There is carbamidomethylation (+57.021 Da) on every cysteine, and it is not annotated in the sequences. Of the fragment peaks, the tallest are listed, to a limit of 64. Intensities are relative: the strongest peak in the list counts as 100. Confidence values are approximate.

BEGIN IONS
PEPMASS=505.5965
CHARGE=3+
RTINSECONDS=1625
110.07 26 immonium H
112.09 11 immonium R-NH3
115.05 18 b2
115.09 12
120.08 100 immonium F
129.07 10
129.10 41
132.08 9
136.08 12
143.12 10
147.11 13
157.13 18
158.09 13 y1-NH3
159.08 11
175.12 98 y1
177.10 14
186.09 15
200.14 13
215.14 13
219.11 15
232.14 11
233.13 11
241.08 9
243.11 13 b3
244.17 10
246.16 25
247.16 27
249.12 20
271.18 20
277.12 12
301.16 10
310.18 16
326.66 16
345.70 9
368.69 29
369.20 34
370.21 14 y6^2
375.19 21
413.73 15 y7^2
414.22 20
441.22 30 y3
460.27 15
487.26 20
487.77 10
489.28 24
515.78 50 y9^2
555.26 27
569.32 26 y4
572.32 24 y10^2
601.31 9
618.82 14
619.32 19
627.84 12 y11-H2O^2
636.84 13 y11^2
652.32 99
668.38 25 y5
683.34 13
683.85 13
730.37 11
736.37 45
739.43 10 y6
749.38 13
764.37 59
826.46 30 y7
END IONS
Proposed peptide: GGQELGFSAVKHER
Certainty: 99%
Mods: none; Calculated monoisotopic mass: 1513.7637 Da; Mass error: +2.6 ppm; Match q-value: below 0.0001; Precursor neutral mass: 1513.768 Da; Order taken from the database: G6-F7, H12-E13

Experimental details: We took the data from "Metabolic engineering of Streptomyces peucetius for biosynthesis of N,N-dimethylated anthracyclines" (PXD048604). Sample organism: Streptomyces peucetius subsp. caesius. The protein sample was treated with trypsin for digestion. Instrument and fragmentation method: Q Exactive HF, HCD.